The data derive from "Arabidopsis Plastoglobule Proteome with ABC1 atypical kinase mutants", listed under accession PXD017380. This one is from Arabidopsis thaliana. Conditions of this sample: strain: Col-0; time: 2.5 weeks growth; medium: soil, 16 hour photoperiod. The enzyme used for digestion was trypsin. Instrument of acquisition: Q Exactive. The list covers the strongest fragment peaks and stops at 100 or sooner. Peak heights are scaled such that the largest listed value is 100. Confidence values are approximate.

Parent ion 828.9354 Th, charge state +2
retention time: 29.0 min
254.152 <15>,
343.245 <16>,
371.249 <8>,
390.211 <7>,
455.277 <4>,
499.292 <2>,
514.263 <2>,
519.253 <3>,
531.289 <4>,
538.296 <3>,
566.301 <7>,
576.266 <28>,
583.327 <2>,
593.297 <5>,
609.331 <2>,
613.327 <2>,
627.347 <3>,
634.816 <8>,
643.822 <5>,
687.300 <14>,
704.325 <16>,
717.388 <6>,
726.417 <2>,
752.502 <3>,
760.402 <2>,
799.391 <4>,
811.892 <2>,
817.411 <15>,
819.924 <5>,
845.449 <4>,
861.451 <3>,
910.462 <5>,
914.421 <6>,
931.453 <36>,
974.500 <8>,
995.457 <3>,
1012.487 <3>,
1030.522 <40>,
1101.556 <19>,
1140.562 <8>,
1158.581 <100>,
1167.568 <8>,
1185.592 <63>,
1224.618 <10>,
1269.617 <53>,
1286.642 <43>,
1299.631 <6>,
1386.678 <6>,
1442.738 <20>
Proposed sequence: LTGVQGAVNIQGEDQK
Confidence in the match: 99%
Calculated mass: 1655.8479 Da | Precursor mass error: +5.1 ppm | Intensity explained: 70% | Observed mass: 1655.856 Da | Cleavage: one end was not made by the enzyme | Stretches of unproven order: L1-T2, G3-V4, G12-K16
Annotation: b3-H2O (254.152), b5 (499.292), b6-H2O (538.296), y5 (576.266), b7 (627.347), y12-H2O²⁺ (634.816), y12²⁺ (643.822), y6-NH3 (687.300), y6 (704.325), b8 (726.417), y7-H2O (799.391), y7 (817.411), parent-H2O²⁺ (819.924), y8-NH3 (914.421), y8 (931.453), y9 (1030.522), y10 (1101.556), y11-H2O (1140.562), y11 (1158.581), y12-NH3 (1269.617), y12 (1286.642), y14 (1442.738)